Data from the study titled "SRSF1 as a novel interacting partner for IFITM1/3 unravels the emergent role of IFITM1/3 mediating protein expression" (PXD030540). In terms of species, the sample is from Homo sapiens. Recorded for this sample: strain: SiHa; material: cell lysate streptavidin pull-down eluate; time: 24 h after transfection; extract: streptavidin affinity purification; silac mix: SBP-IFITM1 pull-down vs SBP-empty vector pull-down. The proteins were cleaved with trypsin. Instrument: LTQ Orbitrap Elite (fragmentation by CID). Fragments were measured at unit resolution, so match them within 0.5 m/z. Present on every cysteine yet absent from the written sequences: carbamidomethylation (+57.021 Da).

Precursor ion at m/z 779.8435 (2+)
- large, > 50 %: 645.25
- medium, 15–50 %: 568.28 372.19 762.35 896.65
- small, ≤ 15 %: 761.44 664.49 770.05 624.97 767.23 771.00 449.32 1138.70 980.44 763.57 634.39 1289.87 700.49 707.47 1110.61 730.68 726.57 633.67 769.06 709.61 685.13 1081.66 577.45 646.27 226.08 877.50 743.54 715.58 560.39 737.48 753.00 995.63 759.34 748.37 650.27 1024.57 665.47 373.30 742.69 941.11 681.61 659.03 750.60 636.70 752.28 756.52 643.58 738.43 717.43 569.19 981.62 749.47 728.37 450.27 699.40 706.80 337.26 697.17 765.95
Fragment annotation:
m/z 449.32: y4
m/z 577.45: y5
m/z 980.44: y8
m/z 1081.66: y9
m/z 1138.70: y10
m/z 1110.61: b9
m/z 560.39: y5-NH3
m/z 624.97: y11-H2O²⁺
m/z 981.62: y8 13C
Sequence: YEQGTGCWQGPNR[Label:13C(6)]
Confidence: 80%
Alternative assignments: none of these, 20%
Precursor neutral mass: 1557.672 Da